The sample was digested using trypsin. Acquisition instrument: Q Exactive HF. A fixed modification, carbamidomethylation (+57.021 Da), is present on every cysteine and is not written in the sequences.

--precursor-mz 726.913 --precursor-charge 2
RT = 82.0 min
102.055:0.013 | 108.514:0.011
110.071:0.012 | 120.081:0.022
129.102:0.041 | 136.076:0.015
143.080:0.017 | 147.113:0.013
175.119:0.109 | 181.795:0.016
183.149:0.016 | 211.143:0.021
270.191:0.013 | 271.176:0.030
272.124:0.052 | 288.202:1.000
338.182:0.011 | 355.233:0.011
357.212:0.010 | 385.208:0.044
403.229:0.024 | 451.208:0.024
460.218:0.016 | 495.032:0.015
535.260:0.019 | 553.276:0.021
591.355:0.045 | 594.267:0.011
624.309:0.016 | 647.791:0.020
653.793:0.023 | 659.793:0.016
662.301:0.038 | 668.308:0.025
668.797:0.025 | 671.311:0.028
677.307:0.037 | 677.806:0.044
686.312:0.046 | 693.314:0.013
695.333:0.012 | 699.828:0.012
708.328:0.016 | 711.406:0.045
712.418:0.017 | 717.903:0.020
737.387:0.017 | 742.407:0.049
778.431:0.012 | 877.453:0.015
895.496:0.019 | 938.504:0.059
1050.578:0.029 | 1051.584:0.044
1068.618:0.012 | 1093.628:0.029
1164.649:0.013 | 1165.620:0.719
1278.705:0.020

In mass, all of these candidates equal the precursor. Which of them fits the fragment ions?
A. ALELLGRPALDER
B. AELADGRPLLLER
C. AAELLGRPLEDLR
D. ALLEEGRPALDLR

C, sequence AAELLGRPLEDLR. The number of matched b and y ions is 2 for A, 4 for B, 13 for C and 7 for D.

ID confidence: high
Interpreted peaks: 288.202 -> y2, 1165.620 -> b11, 175.119 -> y1, 938.504 -> y8-NH3, 272.124 -> b3, 742.407 -> y6, 591.355 -> y10(2+), 711.406 -> b7, 1051.584 -> y9-NH3, 385.208 -> b4, 271.176 -> y2-NH3, 1050.578 -> b10, 403.229 -> y3, 211.143 -> internal PL, 717.903 -> parent-H2O(2+), 1278.705 -> b12, 143.080 -> b2, 183.149 -> internal PL-CO, 102.055 -> Imm-E, 270.191 -> y2-H2O, 1068.618 -> y9, 357.212 -> a4